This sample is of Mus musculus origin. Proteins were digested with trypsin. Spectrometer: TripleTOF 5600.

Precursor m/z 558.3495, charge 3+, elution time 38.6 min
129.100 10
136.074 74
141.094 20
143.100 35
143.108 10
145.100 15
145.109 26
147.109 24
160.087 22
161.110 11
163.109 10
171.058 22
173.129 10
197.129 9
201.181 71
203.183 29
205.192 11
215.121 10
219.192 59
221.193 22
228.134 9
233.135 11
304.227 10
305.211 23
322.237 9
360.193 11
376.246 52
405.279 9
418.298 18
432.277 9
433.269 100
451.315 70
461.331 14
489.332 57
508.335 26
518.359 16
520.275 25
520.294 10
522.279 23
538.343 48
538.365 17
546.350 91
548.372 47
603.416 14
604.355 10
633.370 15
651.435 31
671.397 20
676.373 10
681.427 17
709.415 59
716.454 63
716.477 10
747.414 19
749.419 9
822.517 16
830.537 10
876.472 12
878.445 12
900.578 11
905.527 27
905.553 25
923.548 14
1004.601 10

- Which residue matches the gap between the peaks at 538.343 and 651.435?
  A difference of 113.092 is observed; it matches leucine or isoleucine (L/I), residue mass 113.084.

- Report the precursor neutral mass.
  By the relation M = (m/z − 1.00728) × 3, M is 1672.027 Da.

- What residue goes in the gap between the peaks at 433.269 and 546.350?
  The step is 113.081; leucine or isoleucine (L/I) has residue mass 113.084 and matches it.

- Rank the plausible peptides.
  (+304.21)-QLYLTVLSK(+304.21)
Match confidence: 99%

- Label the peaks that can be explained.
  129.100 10 unassigned
136.074 74 imm. Y
141.094 20 unassigned
143.100 35 unassigned
143.108 10 unassigned
145.100 15 unassigned
145.109 26 unassigned
147.109 24 unassigned
160.087 22 unassigned
161.110 11 unassigned
163.109 10 unassigned
171.058 22 unassigned
173.129 10 unassigned
197.129 9 unassigned
201.181 71 unassigned
203.183 29 unassigned
205.192 11 unassigned
215.121 10 unassigned
219.192 59 unassigned
221.193 22 unassigned
228.134 9 unassigned
233.135 11 unassigned
304.227 10 unassigned
305.211 23 intact tag
322.237 9 unassigned
360.193 11 unassigned
376.246 52 unassigned
405.279 9 a1
418.298 18 unassigned
432.277 9 unassigned
433.269 100 b1
451.315 70 y1
461.331 14 unassigned
489.332 57 unassigned
508.335 26 unassigned
518.359 16 a2
520.275 25 unassigned
520.294 10 unassigned
522.279 23 unassigned
538.343 48 y2
538.365 17 unassigned
546.350 91 b2
548.372 47 unassigned
603.416 14 unassigned
604.355 10 unassigned
633.370 15 unassigned
651.435 31 y3
671.397 20 unassigned
676.373 10 unassigned
681.427 17 a3
709.415 59 b3
716.454 63 unassigned
716.477 10 unassigned
747.414 19 unassigned
749.419 9 unassigned
822.517 16 unassigned
830.537 10 unassigned
876.472 12 unassigned
878.445 12 unassigned
900.578 11 unassigned
905.527 27 b5-H2O
905.553 25 unassigned
923.548 14 b5
1004.601 10 b6-H2O

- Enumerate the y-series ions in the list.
  y1, y2 and y3.